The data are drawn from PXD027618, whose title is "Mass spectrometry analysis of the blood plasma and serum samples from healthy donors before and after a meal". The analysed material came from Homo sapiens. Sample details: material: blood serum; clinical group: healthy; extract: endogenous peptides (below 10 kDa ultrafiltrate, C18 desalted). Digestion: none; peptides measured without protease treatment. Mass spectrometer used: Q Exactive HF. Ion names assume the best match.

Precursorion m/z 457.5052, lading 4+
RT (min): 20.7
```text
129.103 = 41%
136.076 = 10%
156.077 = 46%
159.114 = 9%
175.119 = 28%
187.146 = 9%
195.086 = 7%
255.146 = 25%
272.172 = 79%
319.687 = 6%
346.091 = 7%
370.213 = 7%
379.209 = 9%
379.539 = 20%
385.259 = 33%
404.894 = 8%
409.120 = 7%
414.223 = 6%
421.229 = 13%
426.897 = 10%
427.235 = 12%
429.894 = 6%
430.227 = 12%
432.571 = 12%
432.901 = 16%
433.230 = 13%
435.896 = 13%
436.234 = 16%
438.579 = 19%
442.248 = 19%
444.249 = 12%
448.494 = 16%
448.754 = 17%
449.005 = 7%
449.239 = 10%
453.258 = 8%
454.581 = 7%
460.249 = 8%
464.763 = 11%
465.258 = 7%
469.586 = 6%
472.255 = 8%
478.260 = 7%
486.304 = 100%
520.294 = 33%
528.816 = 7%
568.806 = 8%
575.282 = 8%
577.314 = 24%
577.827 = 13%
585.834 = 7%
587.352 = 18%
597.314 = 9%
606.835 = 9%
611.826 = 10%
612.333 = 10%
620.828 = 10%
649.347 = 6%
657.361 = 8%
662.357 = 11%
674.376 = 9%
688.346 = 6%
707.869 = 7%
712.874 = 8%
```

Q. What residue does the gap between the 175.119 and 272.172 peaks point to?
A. The gap is 97.053, which matches proline (P), residue mass 97.053.

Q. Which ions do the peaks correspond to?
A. y1 +R (175.119), y2 +P (272.172), y3 +L (385.259), y4 +T (486.304), y5 +T (587.352), b8 2+ (520.294), b9 2+ +N (577.314), b10 2+ +S (620.828), b10 3+ (414.223), y2-NH3 (255.146), y6-NH3 (657.361), b9-NH3 2+ (568.806), b10-H2O 2+ (611.826), b11-H2O 2+ (662.357), b12-H2O 2+ (712.874), a2 (159.114), b10-H2O 2+ isotope (612.333)

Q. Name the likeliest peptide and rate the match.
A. {"SVRRPWEKNSTTLPR": "99%"}

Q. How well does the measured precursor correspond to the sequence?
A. The theoretical value, m/z 457.5051, yields a relative error of +0.3 ppm.

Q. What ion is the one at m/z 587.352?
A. What appears at m/z 587.352 is y5, namely the last 5 residues (TTLPR), charge 1+.

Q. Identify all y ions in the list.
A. y1, y2, y3, y4 and y5.